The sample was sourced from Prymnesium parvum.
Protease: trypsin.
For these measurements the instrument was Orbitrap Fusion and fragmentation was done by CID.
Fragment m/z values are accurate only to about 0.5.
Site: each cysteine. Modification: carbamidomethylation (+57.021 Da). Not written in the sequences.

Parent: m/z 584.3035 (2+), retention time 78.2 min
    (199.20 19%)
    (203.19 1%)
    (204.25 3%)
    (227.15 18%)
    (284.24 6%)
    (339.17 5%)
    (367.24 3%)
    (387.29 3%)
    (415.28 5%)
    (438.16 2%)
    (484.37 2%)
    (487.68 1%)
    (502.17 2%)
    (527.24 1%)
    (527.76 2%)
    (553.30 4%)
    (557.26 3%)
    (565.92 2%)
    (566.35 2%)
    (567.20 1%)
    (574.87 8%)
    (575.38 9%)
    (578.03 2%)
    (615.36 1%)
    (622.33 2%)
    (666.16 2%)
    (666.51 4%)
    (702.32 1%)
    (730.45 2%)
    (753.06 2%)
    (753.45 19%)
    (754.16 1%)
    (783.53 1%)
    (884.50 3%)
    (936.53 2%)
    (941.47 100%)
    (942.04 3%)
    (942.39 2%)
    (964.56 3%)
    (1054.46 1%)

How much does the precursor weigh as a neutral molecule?
Computed: 1166.592 Da. Method: (m/z − 1.00728) × 2.

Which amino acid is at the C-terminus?
Lysine [K].

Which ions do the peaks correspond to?
* 204.25 = y(2) +GK
* 367.24 = y(3) +Y
* 553.30 = y(5) +DA
* 666.51 = y(6) +I
* 753.45 = y(7) +S
* 884.50 = y(8) +M
* 941.47 = y(9) +G
* 527.76 = y(10)^2 +I
* 227.15 = b(2) +II
* 284.24 = b(3) +G
* 415.28 = b(4) +M
* 502.17 = b(5) +S
* 615.36 = b(6) +I
* 730.45 = b(7) +D
* 964.56 = b(9) +AY
* 199.20 = a(2)
* 387.29 = a(4)
* 575.38 = precursor-H2O^2

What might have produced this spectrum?
IIGMSIDAYGK
Certainty: 99%
Runners-up: nothing close

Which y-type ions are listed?
y2, y3, y5, y6, y7, y8, y9 and y10.